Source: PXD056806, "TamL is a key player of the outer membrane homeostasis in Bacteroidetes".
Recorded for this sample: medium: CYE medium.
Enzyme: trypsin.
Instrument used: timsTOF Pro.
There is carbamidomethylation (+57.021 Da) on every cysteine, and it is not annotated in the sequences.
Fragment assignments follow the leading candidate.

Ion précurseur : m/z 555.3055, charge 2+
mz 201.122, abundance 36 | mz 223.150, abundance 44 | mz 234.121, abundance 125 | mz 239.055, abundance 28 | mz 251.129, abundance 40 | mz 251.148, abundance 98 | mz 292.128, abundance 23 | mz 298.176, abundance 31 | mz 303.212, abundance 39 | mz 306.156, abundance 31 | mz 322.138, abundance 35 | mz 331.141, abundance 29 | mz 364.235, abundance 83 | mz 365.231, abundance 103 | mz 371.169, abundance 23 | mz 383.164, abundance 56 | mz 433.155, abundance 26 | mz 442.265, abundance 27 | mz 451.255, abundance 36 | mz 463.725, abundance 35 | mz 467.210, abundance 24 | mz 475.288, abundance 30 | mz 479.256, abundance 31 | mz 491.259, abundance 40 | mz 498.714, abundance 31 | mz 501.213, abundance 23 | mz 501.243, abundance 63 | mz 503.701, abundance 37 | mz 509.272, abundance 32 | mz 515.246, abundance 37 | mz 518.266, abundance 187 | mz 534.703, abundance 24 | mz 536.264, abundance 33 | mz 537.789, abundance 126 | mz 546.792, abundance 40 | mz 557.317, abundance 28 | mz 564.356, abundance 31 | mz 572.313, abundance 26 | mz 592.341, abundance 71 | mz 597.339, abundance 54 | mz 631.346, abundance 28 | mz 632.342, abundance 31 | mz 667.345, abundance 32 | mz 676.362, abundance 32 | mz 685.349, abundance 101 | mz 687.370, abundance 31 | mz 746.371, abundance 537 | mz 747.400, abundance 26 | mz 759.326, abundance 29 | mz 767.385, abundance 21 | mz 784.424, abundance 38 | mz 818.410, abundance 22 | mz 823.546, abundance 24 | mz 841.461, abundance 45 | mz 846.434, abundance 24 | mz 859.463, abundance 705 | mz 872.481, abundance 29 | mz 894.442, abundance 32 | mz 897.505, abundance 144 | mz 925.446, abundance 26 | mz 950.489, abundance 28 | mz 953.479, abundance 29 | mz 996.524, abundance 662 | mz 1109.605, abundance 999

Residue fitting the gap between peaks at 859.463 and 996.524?
Here the gap is 137.061, a match for histidine (H) with its residue mass of 137.059.

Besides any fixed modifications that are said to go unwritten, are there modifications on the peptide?
None.

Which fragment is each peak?
- y(4), 518.266
- y(5) +I, 631.346
- y(6) +D, 746.371
- y(7) +L, 859.463
- y(8) +H, 996.524
- b(2) +LH, 251.148
- b(3) +L, 364.235
- b(4) +D, 479.256
- b(5) +I, 592.341
- y(4)-NH3, 501.243
- y(4)-NH3^2, 251.129
- y(7)-H2O, 841.461
- a(2), 223.150
- p-NH3^2, 546.792
- p, 1109.605

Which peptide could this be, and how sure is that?
LHLDITQNR
Match confidence: 0.99

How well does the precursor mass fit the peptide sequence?
Error in ppm: -2.2 (calculated m/z 555.3067).

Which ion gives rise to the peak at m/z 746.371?
Identity of m/z 746.371: y(6) - the last 6 residues (DITQNR), charge 1+.

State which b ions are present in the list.
b2, b3, b4 and b5.

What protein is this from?
Uncharacterized protein (SAMN05444388_11390, A0A1M5UBV6), residues 69 to 77.